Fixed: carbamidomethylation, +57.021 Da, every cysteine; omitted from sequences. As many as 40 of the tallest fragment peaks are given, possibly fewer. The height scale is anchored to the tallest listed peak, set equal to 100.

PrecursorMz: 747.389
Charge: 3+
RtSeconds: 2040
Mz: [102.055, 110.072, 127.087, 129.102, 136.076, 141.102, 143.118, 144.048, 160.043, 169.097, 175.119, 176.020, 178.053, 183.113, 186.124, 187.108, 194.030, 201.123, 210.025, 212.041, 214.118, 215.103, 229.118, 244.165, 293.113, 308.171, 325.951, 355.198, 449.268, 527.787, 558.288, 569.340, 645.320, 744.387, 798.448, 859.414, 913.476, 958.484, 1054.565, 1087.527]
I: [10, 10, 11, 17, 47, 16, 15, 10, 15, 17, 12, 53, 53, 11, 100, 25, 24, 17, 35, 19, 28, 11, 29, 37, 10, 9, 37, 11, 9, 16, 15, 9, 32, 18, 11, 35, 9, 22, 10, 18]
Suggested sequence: AVHKVNLYEVEVDVSGQEPK
Posterior probability: 99%
Modified residues: none
Elemental formula: C99H158N26O33
Calculated mass: 2239.1485 Da
Share of listed intensity explained: 39%
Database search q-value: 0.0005
Order not shown by the fragments: A1-H3, K4-E9, G16-Q17, P19-K20
Assigned peaks:
244.165: y2
187.108: y3^2+
558.288: y5
645.320: y6
744.387: y7
859.414: y8
958.484: y9
1087.527: y10
308.171: b3
1054.565: b9
527.787: b9^2+
129.102: y1-H2O
355.198: y3-H2O
143.118: a2
102.055: immonium E
110.072: immonium H
136.076: immonium Y

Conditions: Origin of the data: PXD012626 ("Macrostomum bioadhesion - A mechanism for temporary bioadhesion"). The sample material stems from Macrostomum lignano. Sample conditions: strain: DV1; material: adhesive footprints. Proteins were subjected to digestion with trypsin. Spectra were acquired by HCD fragmentation; the instrument was Q Exactive.